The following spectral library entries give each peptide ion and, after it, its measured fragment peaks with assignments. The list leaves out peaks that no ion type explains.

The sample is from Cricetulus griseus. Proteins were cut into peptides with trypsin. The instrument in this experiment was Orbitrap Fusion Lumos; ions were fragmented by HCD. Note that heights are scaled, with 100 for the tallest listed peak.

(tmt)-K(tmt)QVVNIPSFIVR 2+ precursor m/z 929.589
175.119:57 y1;230.170:100 whole tag;314.150:11 int. PSF-H2O;332.160:29 int. PSF;445.244:20 int. IPSF;559.433:29 a1;570.879:70 b6++;587.428:45 b1;
653.915:10 b8-H2O++;662.921:40 b8++;687.492:15 a2;715.486:40 b2;718.424:51 y6;727.453:17 b9-H2O++;736.455:18 b9++;786.561:27 a3;
814.555:25 b3;831.511:19 y7;913.625:29 b4;945.552:22 y8;1027.667:94 b5;1044.620:35 y9;1112.758:12 a6;1140.750:48 b6;
1143.688:34 y10;1253.740:17 y11-H2O;1271.747:56 y11;1324.826:10 b8
Match probability: 0.99

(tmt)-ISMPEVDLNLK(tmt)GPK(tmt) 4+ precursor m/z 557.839
199.108:7 int. PE-CO;200.140:3 int. LN-CO;201.124:9 int. EV-CO;215.103:5 int. VD;227.103:17 int. PE;228.135:4 int. LN;229.119:3 int. EV;230.171:62 whole tag;
237.168:5 y2++;315.260:9 a1;326.172:2 int. PEV;343.162:3 int. DLN;343.255:17 b1;376.277:19 y1;402.292:3 a2;412.276:7 b2-H2O;
415.287:2 int. K(tmt)G;430.287:51 b2;441.198:12 int. PEVD;444.308:46 y4++;471.349:4 int. LK(tmt);473.329:22 y2;500.851:25 y5++;530.351:48 y3;
533.333:19 a3;543.317:11 b3-H2O;549.360:7 y6-NH3++;561.328:100 b3;585.393:9 int. NLK(tmt);605.901:3 y7-NH3++;614.414:27 y7++;642.414:3 int. NLK(tmt)G;
658.381:2 b4;662.921:2 y8-H2O++;663.415:8 y8-NH3++;671.927:39 y8++;698.477:2 int. LNLK(tmt);712.950:3 y9-NH3++;721.462:14 y9++;759.428:17 a5;
776.977:2 y10-H2O++;777.475:2 y10-NH3++;785.984:4 y10++;787.423:76 b5;834.509:2 y11++;858.496:2 a6;886.492:6 b6;887.609:4 y4;
983.506:3 b7-H2O;1001.518:39 b7
Match probability: 0.99

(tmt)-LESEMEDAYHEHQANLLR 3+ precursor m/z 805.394
136.075:37 immonium Y;158.092:6 y1-NH3;175.119:48 y1;217.082:4 int. ES;227.066:4 int. ED-H2O;230.170:49 whole tag;239.113:10 int. HE-CO;245.077:6 int. ED;
249.098:11 int. HE-H2O;266.124:9 int. HQ;267.108:24 int. HE;271.176:7 y2-NH3;288.203:7 y2;299.171:4 int. ANL;301.129:5 int. YH;315.259:10 a1;
343.254:19 b1;376.117:8 int. MED;401.287:4 y3;426.245:7 y7++;444.302:4 a2;451.204:5 int. HQAN;472.296:25 b2;498.302:4 y4-NH3;
515.330:6 y4;541.318:4 b3-H2O;559.296:14 y9++;559.329:14 b3;586.367:27 y5;660.377:11 a4;670.360:4 b4-H2O;688.371:60 b4;
697.399:8 y6-NH3;714.425:44 y6;717.825:4 b10++;782.346:9 b11++;791.416:4 a5;819.411:34 b5;834.459:8 y7-NH3;850.878:5 b12++;
851.484:85 y7;914.903:4 b13++;920.457:4 a6;948.454:15 b6;950.424:4 b14++;962.516:7 y8-H2O;980.527:59 y8;1007.444:6 b15++;
1045.469:5 b7-H2O;1063.482:100 b7;1100.561:4 y9-NH3;1116.518:4 b8-H2O;1117.585:34 y9;1134.518:67 b8;1269.589:16 a9;1280.649:8 y10;
1297.583:33 b9;1351.688:8 y11;1466.714:5 y12
Match probability: 0.99

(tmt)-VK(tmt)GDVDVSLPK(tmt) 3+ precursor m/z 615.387
230.170:87 whole tag;237.168:8 y2++;301.244:5 a1;329.239:7 b1;376.276:35 y1;429.776:48 b4++;473.328:100 y2;479.309:5 b5++;
536.824:88 b6++;586.358:17 b7++;586.413:7 y3;620.868:21 b8-H2O++;629.874:25 b8++;673.444:17 y4;677.409:5 b9-H2O++;686.416:6 b9++;
772.512:13 y5;858.543:6 b4;887.547:10 y6;986.608:5 y7;1072.643:14 b6;1240.728:5 b8-H2O;1258.741:7 b8;1343.824:4 a9;
1371.822:5 b9
Match probability: 0.99